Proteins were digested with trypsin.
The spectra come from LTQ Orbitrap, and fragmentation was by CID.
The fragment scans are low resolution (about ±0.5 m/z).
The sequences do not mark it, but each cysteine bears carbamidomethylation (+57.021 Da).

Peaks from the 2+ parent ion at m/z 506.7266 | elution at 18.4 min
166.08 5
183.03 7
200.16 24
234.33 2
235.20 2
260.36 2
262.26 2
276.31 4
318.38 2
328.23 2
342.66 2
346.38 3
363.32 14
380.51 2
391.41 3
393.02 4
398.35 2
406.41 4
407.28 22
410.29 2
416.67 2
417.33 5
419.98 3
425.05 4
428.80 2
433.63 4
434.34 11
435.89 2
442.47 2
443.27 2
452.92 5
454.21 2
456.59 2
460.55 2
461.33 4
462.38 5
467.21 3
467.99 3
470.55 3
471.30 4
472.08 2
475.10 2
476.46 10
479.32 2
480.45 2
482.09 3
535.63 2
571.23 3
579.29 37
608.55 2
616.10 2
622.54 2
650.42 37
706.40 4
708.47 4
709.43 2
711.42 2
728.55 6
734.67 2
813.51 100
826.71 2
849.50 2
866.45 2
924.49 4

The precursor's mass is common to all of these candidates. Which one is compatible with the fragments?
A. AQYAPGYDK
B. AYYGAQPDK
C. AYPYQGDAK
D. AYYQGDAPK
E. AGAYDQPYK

Choice A, AQYAPGYDK. Looking at matched b and y ions, we get 12 for A, 5 for B, 3 for C, 4 for D and 9 for E.

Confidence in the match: very high
Peaks accounted for: 813.51 is y7 | 579.29 is y5 | 650.42 is y6 | 200.16 is b2 | 407.28 is y3-H2O or y7²⁺ | 363.32 is b3 | 434.34 is b4 | 417.33 is b4-NH3 | 471.30 is y8²⁺ | 924.49 is y8-NH3 | 346.38 is b3-NH3 | 866.45 is b8 | 262.26 is y2